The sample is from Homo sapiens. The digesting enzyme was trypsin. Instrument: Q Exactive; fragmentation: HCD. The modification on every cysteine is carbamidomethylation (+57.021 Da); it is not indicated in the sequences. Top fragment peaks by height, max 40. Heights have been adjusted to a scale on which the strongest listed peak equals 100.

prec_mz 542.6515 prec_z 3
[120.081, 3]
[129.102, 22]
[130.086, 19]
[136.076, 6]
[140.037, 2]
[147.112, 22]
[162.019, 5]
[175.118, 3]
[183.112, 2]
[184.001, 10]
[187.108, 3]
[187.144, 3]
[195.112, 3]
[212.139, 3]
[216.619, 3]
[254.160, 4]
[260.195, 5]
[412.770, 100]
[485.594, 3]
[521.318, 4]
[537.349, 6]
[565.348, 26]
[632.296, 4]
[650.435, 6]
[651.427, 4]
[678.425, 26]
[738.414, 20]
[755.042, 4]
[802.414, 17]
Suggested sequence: KM[+15.9949]QGILDPRPTIIK
Posterior probability: 0.90
Alternative assignments: none
Elemental formula: C72H128N20O20S | Calculated mass: 1624.9334 Da | Explained intensity: 80% | Bonds covered: 4 of 13 | Source protein: Gephyrin (GPHN, Q9NQX3) | Residues: 645-658 | Observed mass: 1624.933 Da
Assigned peaks: 147.11 (y1) | 260.20 (y2) | 187.14 (y3(2+)) | 412.77 (y7(2+)) | 802.41 (b7) | 129.10 (y1-H2O) | 130.09 (y1-NH3) | 212.14 (b2-CH4SO) | 738.41 (b7-CH4SO) | 521.32 (parent-CH4SO(3+)) | 254.16 (internal-PR) | 565.35 (internal-PRPTI) | 678.43 (internal-PRPTII)